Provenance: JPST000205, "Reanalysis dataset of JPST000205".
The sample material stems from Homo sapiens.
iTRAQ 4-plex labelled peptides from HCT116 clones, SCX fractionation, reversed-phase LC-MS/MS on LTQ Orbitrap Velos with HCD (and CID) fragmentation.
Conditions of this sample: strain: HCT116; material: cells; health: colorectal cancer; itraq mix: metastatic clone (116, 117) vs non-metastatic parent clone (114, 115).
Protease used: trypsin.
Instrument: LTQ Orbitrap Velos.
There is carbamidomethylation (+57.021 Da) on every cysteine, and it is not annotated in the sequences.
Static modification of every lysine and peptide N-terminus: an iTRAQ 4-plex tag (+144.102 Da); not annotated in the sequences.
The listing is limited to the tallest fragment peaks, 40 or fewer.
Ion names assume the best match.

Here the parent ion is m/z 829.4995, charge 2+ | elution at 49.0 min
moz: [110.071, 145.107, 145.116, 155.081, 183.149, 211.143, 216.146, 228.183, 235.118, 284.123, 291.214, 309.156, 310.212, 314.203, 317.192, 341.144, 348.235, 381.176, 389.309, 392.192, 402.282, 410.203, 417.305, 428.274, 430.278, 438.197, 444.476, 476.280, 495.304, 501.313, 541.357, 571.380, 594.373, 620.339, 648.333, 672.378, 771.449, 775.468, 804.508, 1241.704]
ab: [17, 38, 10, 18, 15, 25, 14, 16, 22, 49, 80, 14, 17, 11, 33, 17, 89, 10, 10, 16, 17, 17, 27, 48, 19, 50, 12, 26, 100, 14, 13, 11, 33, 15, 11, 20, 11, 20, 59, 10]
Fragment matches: y1+ +K = 291.21; y2+ +G = 348.24; y3+ +F = 495.30; y4+ +V = 594.37; y6+ +PL = 804.51; y11+ = 1241.70; b1+ +K = 417.31; b3+ +PG = 571.38; b7++ = 476.28; a1+ = 389.31; PG internal = 155.08; PL-CO internal = 183.15; PL internal = 211.14; PGE internal = 284.12; PGPG internal = 309.16; PLV internal = 310.21; GPGE internal = 341.14; PGEP internal = 381.18; PGPGE internal = 438.20; tag ion = 145.11
Potential peptides: {"KPGPGEPLVFGK": "99%"}
Precursor error: -5.1 ppm
Matched intensity: 66%
Bonds covered: 8 of 11
Order taken from the database: P2-G3, P4-E6